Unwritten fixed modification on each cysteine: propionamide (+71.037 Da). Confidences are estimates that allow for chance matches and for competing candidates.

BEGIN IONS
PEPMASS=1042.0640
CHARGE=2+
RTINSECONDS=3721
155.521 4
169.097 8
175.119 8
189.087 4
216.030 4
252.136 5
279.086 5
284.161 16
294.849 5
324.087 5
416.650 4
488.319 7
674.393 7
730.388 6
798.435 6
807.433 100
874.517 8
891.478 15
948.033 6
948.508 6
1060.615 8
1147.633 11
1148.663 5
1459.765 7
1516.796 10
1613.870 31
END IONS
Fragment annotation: 175.119 y1, 488.319 y4, 674.393 y5, 874.517 y7, 1060.615 y9, 1147.633 y10, 1459.765 y13, 730.388 y13^2, 1516.796 y14, 1613.870 y15, 807.433 y15^2, 891.478 y17^2, 948.033 y18^2, 189.087 b2, 798.435 y15-H2O^2, 284.161 b3-H2O, 169.097 int. PA, 252.136 int. PGP
Putative IDs: {"TSLPAPGPNTSSVSLWSILR": "confident, 99%"}
Modified residues: none
Calculated mass: 2082.1110 Da
Precursor mass error: +1.2 ppm
Intensity explained: 88%
Bond coverage: 11 of 19
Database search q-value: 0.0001
Measured neutral mass: 2082.113 Da
Residues whose order the peaks leave open: T1-S2, P4-A5, P8-T10, S12-V13, S14-L15, S17-L19

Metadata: Organism of origin: Mus musculus. Sample details: strain: NIH-3T3; material: fibroblast cells; treatment: retroviral transduction of ARHGAP36-LAP; time: 24 hours after transduction; medium: DMEM with 10% calf serum; extract: LAP tandem affinity purification (anti-GFP and S-protein beads), on-bead digest. Protease: trypsin.